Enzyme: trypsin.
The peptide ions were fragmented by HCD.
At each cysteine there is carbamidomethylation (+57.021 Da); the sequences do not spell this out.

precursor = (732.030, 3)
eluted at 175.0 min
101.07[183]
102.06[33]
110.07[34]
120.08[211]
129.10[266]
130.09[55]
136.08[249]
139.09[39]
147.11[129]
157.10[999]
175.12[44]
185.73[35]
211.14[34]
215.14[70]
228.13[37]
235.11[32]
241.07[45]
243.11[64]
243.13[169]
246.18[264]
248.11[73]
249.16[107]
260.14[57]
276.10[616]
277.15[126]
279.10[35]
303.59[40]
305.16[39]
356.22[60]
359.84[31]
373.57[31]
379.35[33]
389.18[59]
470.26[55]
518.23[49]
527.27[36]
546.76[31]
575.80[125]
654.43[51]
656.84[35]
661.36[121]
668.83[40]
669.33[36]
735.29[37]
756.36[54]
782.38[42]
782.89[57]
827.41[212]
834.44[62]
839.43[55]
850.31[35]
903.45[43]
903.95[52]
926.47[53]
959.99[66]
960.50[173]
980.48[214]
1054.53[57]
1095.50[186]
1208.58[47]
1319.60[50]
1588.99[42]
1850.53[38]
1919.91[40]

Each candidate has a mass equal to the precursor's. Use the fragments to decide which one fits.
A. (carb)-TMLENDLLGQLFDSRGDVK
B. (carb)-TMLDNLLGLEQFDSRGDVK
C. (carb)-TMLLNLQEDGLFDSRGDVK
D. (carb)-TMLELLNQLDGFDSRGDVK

Candidate D. Matched b and y ions by option: 8 for A, 7 for B, 9 for C and 13 for D.

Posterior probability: 99%
Peak identities: 101.07 is immonium Q, 102.06 is immonium E, 120.08 is immonium F, 129.10 is y1-H2O, 130.09 is y1-NH3, 147.11 is y1, 246.18 is y2, 248.11 is a2, 276.10 is b2, 356.22 is int. LEL, 389.18 is b3, 470.26 is int. ELLN, 518.23 is b4, 661.36 is y6, 668.83 is y12 2+, 782.38 is y14 2+, 903.45 is y16 2+, 903.95 is y16 2+ iso1, 959.99 is y17 2+, 980.48 is y9, 1095.50 is y10, 1208.58 is y11, 1319.60 is y12-NH3